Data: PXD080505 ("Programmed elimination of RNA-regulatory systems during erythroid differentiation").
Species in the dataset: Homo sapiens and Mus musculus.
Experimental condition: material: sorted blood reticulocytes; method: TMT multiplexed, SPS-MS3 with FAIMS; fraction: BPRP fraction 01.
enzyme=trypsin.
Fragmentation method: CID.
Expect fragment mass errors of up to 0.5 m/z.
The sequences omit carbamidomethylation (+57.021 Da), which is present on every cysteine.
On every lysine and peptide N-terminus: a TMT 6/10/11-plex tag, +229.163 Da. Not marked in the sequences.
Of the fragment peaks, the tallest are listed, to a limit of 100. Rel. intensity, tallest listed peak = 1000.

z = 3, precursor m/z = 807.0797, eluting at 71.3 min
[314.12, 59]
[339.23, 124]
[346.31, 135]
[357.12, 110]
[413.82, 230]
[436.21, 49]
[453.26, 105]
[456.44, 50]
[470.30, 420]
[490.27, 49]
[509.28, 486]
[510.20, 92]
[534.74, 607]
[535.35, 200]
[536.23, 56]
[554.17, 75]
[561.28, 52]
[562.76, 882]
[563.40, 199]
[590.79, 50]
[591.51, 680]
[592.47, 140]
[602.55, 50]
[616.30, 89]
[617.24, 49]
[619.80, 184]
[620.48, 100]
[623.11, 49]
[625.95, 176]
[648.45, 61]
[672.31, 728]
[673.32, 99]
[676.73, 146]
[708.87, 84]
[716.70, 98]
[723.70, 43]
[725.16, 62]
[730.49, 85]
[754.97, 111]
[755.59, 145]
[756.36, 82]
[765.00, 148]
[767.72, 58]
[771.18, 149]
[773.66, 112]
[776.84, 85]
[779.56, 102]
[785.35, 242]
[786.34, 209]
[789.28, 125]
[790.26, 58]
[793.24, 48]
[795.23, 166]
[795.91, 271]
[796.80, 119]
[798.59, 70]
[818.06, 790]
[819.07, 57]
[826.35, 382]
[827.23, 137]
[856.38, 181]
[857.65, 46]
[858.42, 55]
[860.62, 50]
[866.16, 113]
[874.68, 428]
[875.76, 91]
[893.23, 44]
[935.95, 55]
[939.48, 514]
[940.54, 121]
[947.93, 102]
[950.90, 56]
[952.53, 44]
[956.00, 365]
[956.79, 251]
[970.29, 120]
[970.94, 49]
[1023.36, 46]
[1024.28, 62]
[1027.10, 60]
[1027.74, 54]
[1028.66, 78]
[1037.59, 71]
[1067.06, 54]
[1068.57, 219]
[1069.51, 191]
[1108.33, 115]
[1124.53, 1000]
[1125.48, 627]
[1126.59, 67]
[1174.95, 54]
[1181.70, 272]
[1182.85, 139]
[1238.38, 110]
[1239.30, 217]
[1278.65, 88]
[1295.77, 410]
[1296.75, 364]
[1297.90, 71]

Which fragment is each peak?
y3+ (346.31), y4+ (509.28), y5+ (672.31), y6+ (785.35), y7+ (856.38), y10+ (1124.53), y10++ (562.76), y11++ (619.80), b5+ (826.35), b6+ (939.48), b6++ (470.30), b7+ (1068.57), b7++ (534.74), b8+ (1181.70), b8++ (591.51), b9+ (1295.77), b9++ (648.45), b13++ (818.06), b14++ (874.68), b15++ (956.00), b16++ (1037.59), y8-H2O+ (952.53), b16-H2O++ (1028.66), y4+ isotope (510.20), y5+ isotope (673.32), b5+ isotope (827.23), y10+ isotope (1125.48), b8+ isotope (1182.85), b9+ isotope (1296.75)

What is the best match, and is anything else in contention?
FYSQAIELNPGNAIYYGNR
Confidence: 0.99

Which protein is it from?
Serine/threonine-protein phosphatase 5 (Ppp5c, Q60676, Mus musculus), residues 50 to 68.